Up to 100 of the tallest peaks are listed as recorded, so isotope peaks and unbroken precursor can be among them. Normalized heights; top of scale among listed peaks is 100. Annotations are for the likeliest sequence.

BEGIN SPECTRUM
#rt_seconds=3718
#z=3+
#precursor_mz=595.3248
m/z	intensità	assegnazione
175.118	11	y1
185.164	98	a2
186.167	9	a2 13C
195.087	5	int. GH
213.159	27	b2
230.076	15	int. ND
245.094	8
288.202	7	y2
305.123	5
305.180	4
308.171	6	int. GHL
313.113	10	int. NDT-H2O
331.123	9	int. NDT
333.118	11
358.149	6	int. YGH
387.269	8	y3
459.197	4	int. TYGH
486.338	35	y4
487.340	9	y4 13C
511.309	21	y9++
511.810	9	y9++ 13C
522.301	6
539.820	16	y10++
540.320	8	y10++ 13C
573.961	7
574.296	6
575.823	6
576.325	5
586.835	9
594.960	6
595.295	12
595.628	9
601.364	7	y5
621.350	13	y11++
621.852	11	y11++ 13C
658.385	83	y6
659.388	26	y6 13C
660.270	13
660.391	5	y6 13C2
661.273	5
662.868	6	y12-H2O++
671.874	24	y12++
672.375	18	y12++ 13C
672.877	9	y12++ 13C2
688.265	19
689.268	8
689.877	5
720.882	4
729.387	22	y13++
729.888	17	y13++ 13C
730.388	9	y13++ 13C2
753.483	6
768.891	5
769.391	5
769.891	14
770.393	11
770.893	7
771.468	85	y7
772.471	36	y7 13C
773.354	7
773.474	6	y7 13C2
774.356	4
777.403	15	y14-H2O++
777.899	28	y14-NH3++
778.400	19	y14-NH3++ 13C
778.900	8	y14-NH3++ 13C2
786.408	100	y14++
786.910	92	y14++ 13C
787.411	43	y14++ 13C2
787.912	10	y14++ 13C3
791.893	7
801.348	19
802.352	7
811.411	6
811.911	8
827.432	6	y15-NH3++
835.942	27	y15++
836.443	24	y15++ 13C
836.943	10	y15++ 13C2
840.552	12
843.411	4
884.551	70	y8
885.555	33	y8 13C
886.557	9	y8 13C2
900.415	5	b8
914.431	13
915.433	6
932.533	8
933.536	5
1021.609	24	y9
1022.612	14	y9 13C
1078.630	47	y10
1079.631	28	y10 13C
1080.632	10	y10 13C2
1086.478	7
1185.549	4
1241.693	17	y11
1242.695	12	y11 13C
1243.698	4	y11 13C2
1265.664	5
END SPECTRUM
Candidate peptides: {"LVNDTYGHLIGDVVLR": "confident, 99%"}
Mods: none | Elemental formula: C80H130N22O24 | Calculated monoisotopic mass: 1782.9628 Da | Explained intensity: 81% | Cleavages seen: 15 of 15 | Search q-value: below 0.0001 | Neutral mass: 1782.953 Da

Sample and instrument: The peptides come from proteins digested with trypsin. Precursors were fragmented using HCD; instrument: Orbitrap Fusion Lumos.